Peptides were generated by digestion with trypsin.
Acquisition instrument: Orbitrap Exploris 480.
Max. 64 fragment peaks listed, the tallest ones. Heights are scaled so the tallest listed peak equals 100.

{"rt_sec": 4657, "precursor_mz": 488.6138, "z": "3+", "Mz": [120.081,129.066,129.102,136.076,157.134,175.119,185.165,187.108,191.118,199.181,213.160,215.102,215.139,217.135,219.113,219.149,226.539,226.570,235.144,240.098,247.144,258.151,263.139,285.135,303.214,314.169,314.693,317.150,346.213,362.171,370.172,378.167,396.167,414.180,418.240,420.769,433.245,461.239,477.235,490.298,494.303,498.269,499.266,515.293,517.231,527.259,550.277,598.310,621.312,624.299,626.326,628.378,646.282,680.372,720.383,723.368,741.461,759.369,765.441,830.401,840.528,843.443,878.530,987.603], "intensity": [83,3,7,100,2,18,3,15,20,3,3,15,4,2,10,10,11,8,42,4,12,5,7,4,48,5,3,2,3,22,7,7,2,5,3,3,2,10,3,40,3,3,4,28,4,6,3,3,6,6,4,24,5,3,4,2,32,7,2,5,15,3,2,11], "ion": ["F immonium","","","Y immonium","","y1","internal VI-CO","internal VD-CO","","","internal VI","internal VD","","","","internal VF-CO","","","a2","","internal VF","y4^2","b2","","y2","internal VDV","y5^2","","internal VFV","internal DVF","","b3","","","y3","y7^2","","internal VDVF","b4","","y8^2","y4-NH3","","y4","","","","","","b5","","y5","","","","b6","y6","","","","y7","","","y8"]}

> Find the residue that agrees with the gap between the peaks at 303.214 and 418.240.
The distance between the peaks is 115.026, which fits the residue mass of aspartate (D), 115.027.

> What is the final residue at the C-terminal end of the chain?
Arginine (R).

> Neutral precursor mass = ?
A neutral mass of 1462.820 Da follows from (m/z − 1.00728) × 3.

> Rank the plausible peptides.
YVDVFVILPDKR, confident, 99%